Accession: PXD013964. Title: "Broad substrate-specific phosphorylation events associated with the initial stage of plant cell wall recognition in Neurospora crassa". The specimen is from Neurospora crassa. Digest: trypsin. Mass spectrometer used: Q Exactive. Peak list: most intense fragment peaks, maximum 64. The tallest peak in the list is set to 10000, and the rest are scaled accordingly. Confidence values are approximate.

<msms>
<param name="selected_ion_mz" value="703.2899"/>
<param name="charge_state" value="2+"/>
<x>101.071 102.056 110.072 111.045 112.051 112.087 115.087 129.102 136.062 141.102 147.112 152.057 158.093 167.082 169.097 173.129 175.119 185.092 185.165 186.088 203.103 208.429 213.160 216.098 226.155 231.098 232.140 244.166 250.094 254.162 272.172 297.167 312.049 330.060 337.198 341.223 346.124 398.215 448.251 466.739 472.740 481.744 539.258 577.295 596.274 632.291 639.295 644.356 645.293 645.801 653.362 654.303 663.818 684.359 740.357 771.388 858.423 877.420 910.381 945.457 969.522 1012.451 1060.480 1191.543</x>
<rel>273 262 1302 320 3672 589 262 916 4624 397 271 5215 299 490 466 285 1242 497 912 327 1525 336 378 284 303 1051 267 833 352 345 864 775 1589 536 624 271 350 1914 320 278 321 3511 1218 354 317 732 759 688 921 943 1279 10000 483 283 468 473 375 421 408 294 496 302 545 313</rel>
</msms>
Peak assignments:
175.119  y1 +R
231.098  b2 +TE
346.124  b3 +D
910.381  b8
158.093  y1-NH3
398.215  y4-H3PO4
481.744  y9-H3PO4++
539.258  y10-H3PO4++
203.103  a2
654.303  prec-H3PO4++
102.056  E immonium
112.087  R-NH3 immonium
Peptide matches:
  TEDSSSFRPGS[Phospho]R | strong
Precursor error: -1.3 ppm; Explained intensity: 36%; Backbone bonds with an ion: 4 of 11; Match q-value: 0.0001; Precursor neutral mass: 1404.565 Da